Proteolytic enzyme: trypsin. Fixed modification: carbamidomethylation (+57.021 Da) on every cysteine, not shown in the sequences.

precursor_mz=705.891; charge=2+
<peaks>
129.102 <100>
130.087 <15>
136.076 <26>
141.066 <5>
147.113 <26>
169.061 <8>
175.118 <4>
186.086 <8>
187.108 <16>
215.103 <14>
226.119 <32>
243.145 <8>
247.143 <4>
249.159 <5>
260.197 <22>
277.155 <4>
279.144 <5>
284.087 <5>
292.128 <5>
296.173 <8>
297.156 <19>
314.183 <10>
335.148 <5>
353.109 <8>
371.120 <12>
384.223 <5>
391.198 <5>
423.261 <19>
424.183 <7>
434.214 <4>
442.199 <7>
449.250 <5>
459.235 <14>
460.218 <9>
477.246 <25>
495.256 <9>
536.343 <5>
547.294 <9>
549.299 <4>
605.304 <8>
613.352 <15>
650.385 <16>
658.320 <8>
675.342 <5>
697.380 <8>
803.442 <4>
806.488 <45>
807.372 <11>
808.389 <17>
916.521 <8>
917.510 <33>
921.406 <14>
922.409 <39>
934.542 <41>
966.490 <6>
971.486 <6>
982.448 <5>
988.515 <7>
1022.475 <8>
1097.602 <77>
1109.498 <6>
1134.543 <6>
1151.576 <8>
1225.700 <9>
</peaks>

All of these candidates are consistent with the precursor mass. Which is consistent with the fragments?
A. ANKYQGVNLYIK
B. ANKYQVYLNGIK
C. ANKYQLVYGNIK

A, peptide ANKYQGVNLYIK.

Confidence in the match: very high
Annotated peaks:
  129.102 y1-H2O
  1097.602 y9
  806.488 y7
  934.542 y8
  917.510 y8-NH3
  147.113 y1
  136.076 immonium Y
  477.246 b4
  260.197 y2
  297.156 b3-NH3
  423.261 y3
  650.385 y5
  130.087 y1-NH3
  613.352 y10++
  459.235 b4-H2O
  314.183 b3
  1225.700 y10
  460.218 b4-NH3
  296.173 b3-H2O
  169.061 b2-NH3
  243.145 internal-NK
  605.304 b5
  697.380 prec-NH3++
  1151.576 b10
  186.086 b2
  988.515 b9
  1134.543 b10-NH3
  971.486 b9-NH3
  384.223 internal-GVNL
  391.198 internal-NLY
  536.343 y4
  449.250 a4
  292.128 internal-YQ
  249.159 internal-LY-CO
  549.299 y9++
  277.155 internal-LY